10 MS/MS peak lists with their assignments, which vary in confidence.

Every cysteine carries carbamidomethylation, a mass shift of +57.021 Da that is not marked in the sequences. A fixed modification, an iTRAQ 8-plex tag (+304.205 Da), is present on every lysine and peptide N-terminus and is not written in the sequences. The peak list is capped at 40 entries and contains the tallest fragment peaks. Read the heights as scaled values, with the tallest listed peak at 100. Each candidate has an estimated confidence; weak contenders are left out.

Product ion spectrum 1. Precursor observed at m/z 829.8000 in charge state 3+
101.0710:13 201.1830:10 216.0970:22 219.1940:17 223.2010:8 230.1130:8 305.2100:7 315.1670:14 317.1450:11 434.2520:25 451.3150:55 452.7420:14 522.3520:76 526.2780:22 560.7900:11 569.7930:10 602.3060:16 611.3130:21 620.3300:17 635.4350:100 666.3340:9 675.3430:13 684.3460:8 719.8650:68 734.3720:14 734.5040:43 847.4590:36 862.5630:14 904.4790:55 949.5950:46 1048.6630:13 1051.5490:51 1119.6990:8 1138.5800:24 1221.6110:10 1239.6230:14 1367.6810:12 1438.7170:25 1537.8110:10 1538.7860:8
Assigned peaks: y1 = 451.32, y2 = 522.35, y3 = 635.44, y4 = 734.50, y5 = 862.56, y6 = 949.60, y7 = 1048.66, y8 = 1119.70, b1 = 434.25, b2 = 620.33, b4 = 734.37, b5 = 847.46, b6 = 904.48, b7 = 1051.55, b8 = 1138.58, b9 = 1239.62, b10 = 1367.68, b11 = 1438.72, b9-H2O = 1221.61, int(SQ) = 216.10, int(TQ) = 230.11, int(VSQ) = 315.17, int(STQ) = 317.15, imm. Q = 101.07, cleaved tag = 305.21
Sequences that fit:
  EWGGLGFSTQAVSQVLAK at M+1: very strong
Mods: only the fixed ones
Formula: C99[13C]14H180N28[15N]2O32
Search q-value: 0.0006
Protein: Acyl-CoA dehydrogenase/oxidase N-terminal domain-containing protein (PTTT1_LOCUS48436, A0A8J9SFM7)
Observed mass: 2486.378 Da (M+1 peak)
Order taken from the database: none

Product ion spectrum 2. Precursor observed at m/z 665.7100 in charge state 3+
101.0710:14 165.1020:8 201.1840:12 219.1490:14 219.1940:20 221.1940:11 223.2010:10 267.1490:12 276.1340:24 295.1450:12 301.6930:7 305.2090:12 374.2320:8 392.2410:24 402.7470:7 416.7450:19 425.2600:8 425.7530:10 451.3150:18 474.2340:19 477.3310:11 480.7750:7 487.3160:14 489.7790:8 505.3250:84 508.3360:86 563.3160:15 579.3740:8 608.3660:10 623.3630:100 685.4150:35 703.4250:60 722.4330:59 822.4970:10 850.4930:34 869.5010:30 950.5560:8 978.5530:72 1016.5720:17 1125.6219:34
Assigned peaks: y1 = 451.32, y2 = 508.34, y3 = 623.36, y4 = 722.43, y5 = 869.50, y6 = 1016.57, b1 = 392.24, b2 = 505.33, b4 = 703.43, b5 = 850.49, b6 = 978.55, b7 = 1125.62, b2-H2O = 487.32, b4-H2O = 685.42, a2 = 477.33, a5 = 822.50, a6 = 950.56, int(FF-CO) = 267.15, int(FQ) = 276.13, int(FF) = 295.15, int(PTFQ) = 474.23, imm. Q = 101.07, cleaved tag = 305.21
Sequences that fit:
  SLPTFQFFVDGK at M+1: very strong
Mods: only the fixed ones
Formula: C81[13C]14H144N20[15N]2O24
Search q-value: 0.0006
Protein: Thioredoxin domain-containing protein (PHATRDRAFT_56519, B7G445)
Observed mass: 1994.108 Da (M+1 peak)
Order taken from the database: P3-T4

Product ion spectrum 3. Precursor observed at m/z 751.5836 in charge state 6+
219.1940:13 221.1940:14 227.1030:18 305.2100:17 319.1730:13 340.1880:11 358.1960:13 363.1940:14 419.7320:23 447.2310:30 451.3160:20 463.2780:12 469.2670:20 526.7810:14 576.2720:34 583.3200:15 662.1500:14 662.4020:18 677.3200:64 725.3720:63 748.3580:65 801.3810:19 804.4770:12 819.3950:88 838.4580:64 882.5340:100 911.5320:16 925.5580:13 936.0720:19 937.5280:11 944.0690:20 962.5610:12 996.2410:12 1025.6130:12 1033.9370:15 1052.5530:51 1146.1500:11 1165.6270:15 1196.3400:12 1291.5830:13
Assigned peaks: y3 = 319.17, y4 = 447.23, y5 = 576.27, y6 = 677.32, y7 = 748.36, y8 = 819.40, y14 = 1291.58, b2 = 463.28, b4 = 725.37, b5 = 838.46, b6 = 937.53, b7 = 1052.55, b8 = 1165.63, b19^3+ = 962.56, b20^3+ = 996.24, b21^3+ = 1033.94, y8-H2O = 801.38, cleaved tag = 305.21
Sequences that fit:
  GTFDLVN[+0.9840]ILADLSKDKGAITIIGGGDSVAATEQSGR at M+1: strong
Mods: deamidation on N7
Formula: C175[13C]21H328N51[15N]3O65
Protein: Phosphoglycerate kinase (PGK1, Q9M7P7)
Observed mass: 4503.458 Da (M+1 peak)
Order taken from the database: G1-T2, F3-D4, L9-I19, G23-V28, S34-R36

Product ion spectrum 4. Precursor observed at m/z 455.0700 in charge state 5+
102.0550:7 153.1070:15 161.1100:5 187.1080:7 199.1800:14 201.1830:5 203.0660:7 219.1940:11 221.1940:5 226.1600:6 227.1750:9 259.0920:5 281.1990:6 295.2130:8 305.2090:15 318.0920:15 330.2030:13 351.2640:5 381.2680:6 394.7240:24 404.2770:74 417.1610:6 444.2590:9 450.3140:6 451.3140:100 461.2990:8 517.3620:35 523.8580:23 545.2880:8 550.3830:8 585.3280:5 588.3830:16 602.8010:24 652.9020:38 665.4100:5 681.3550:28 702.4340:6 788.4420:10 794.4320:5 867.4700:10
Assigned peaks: y1 = 451.31, y1^2+ = 226.16, y2 = 550.38, y3 = 665.41, y5 = 867.47, y10^3+ = 585.33, b1 = 404.28, b2 = 517.36, b4^2+ = 523.86, b5^2+ = 588.38, b6^2+ = 652.90, b7^2+ = 702.43, int(VS) = 187.11, int(SD) = 203.07, int(EE) = 259.09, int(SDD) = 318.09, int(VSDD) = 417.16, int(PKEE) = 788.44, imm. E = 102.06, cleaved tag = 305.21
Sequences that fit:
  VLPKEEVSDDVK at M+1: very strong
Mods: only the fixed ones
Formula: C80[13C]21H172N23[15N]3O31
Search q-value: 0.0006
Protein: Uncharacterized protein (PTTT1_LOCUS9472, A0A8J9TG14)
Observed mass: 2270.314 Da (M+1 peak)
Order taken from the database: P3-K4, S8-D9

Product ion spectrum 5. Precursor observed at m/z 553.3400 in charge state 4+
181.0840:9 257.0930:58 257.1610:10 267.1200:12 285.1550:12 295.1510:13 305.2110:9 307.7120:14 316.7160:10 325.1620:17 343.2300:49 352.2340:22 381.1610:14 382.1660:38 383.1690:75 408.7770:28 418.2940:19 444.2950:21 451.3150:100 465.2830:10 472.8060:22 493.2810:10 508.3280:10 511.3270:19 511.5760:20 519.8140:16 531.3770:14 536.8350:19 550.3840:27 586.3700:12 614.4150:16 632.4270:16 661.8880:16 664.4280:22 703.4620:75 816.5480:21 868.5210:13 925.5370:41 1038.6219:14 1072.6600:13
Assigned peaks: y1 = 451.32, y2 = 550.38, y3 = 664.43, y5 = 868.52, y6 = 925.54, y7 = 1038.62, y7^2+ = 519.81, y11^2+ = 661.89, b1 = 418.29, b2 = 531.38, b3 = 632.43, b4 = 703.46, b5 = 816.55, b9 = 1072.66, b3-H2O = 614.42, int(GAGV) = 285.16, cleaved tag = 305.21
Sequences that fit:
  IITAIAGAGVLGGFNVK at M+1: very strong
Mods: only the fixed ones
Formula: C88[13C]14H173N25[15N]2O26
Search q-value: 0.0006
Protein: SET domain-containing protein (PHATRDRAFT_42590, B7FNU8)
Observed mass: 2209.331 Da (M+1 peak)
Order taken from the database: G7-G9, G13-F14

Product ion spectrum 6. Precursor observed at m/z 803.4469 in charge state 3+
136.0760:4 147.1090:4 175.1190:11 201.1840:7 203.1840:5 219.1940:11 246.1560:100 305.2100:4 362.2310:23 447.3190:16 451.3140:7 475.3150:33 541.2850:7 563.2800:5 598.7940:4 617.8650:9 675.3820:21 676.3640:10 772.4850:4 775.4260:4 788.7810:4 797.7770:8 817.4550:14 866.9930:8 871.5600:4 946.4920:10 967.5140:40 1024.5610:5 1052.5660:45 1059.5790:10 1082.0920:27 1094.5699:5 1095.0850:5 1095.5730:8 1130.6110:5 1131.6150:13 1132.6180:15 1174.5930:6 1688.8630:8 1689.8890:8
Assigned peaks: y1 = 175.12, y2 = 246.16, y5 = 563.28, y6 = 676.36, y7 = 775.43, y9 = 946.49, y10 = 1059.58, y11 = 1174.59, y18^2+ = 967.51, b1 = 362.23, b2 = 475.32, b5 = 772.49, b6 = 871.56, a2 = 447.32, prec-NH3^3+ = 797.78, cleaved tag = 305.21
Sequences that fit:
  GIPSLVLLDDLGNVITTDAR with a sodium ion in place of a proton (+21.982 Da) (unlocalised): strong
Protein: Thioredoxin-like fold domain-containing protein (PHATRDRAFT_7528, B7FSI8)
Observed mass: 2407.319 Da

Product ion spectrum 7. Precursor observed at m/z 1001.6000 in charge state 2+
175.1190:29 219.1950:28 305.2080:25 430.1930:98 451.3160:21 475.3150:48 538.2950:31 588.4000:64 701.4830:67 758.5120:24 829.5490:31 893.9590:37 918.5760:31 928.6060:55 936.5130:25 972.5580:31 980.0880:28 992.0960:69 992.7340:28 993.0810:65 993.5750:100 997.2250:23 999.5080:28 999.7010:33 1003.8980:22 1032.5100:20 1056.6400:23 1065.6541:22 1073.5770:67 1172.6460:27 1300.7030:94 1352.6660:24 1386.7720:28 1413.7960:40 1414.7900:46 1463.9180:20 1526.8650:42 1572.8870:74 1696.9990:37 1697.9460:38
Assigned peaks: y1 = 175.12, y4 = 538.30, y8 = 936.51, y9 = 1073.58, y10 = 1172.65, y12 = 1300.70, y13 = 1413.80, y14 = 1526.87, b2 = 475.32, b3 = 588.40, b4 = 701.48, b5 = 758.51, b6 = 829.55, b7 = 928.61, b8 = 1065.65, b12 = 1463.92, prec-H2O^2+ = 992.10, y13 13C = 1414.79
Sequences that fit:
  GILLGAVHGIVESLYR at M+1: very strong
Mods: only the fixed ones
Formula: C85[13C]7H153N24[15N]O24
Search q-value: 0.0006
Observed mass: 2001.185 Da (M+1 peak)
Order taken from the database: G1-I2, G9-E12, S13-Y15

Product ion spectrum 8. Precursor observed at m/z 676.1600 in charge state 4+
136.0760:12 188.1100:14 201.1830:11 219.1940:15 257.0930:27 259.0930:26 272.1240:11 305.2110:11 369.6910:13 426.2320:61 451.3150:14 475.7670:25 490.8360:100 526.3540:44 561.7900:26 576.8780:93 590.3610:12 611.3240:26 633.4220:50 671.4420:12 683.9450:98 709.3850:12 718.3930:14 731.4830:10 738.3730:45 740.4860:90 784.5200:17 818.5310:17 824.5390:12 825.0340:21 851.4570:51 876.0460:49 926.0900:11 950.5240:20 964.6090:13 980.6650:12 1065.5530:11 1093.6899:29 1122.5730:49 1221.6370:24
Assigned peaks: y1 = 451.32, y3 = 980.67, y3^2+ = 490.84, y4^2+ = 526.35, y5^2+ = 576.88, y6^2+ = 633.42, y7^2+ = 683.95, y8^2+ = 740.49, y10^2+ = 818.53, y11^2+ = 876.05, b4 = 738.37, b5 = 851.46, b6 = 950.52, b7 = 1065.55, b8 = 1122.57, b9 = 1221.64, y8-H2O^2+ = 731.48, int(VDG) = 272.12, cleaved tag = 305.21
Sequences that fit:
  M[+15.9949]TANLVDGVLTLTAPKK at M+1: very strong
Mods: oxidation on M1
Formula: C99[13C]21H210N29[15N]3O34S
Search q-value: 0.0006
Protein: SHSP domain-containing protein (PTTT1_LOCUS29852, A0A8J9X3Q3)
Observed mass: 2700.611 Da (M+1 peak)
Order taken from the database: M1-N4, P15-K16

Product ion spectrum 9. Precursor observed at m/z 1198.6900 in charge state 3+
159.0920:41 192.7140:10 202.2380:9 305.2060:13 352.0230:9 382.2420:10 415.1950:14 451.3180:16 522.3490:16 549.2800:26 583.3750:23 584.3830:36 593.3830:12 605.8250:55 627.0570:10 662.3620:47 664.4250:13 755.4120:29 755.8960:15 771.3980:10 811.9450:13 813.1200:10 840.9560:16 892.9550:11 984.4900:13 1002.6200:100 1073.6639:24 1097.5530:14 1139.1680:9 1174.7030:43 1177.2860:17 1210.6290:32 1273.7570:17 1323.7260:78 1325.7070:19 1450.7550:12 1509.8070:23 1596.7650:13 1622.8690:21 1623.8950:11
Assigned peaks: y1 = 451.32, y2 = 522.35, y3 = 593.38, y4 = 664.43, y8 = 1002.62, y9 = 1073.66, y10 = 1174.70, y11 = 1273.76, b6 = 984.49, b7 = 1097.55, b8 = 1210.63, b9 = 1323.73, b10 = 1509.81, b11 = 1622.87, int(LWD) = 415.20, imm. W = 159.09
Sequences that fit:
  SGPM[+15.9949]YQLLLWIGLWDLIVTAPAAVAAAK at M+1: strong
Mods: oxidation on M4
Formula: C156[13C]14H270N38[15N]2O42S
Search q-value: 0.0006
Protein: Protein fucoxanthin chlorophyll a/c protein (PTTT1_LOCUS15975, A0A8J9X5E0)
Observed mass: 3593.048 Da (M+1 peak)
Order taken from the database: S1-Q6, G12-I17, P21-V24

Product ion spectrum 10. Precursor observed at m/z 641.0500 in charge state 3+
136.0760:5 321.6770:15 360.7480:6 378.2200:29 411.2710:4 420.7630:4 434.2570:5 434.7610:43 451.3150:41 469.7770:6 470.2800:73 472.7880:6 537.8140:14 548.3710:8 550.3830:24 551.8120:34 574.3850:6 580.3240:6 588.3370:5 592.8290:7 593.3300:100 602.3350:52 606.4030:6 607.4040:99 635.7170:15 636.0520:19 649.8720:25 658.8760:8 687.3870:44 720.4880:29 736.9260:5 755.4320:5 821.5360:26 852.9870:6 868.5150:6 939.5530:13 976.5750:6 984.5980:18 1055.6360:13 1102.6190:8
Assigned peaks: y1 = 451.32, y2 = 548.37, y6^2+ = 472.79, b3 = 574.39, b7 = 976.58
Sequences that fit:
  GLVPFSAPLADPK at M+1: weak
  EARRAEAATLPK: very weak
Observed mass: 1920.128 Da (M+1 peak)

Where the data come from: The sample was sourced from Phaeodactylum tricornutum. Trypsin digestion, iTRAQ 8-plex labelling, fractionation, IMAC phosphopeptide enrichment for phospho runs, LC-MS/MS on LTQ Orbitrap Velos or Velos Pro. Proteins were subjected to digestion with trypsin. MS instrument: LTQ Orbitrap Velos.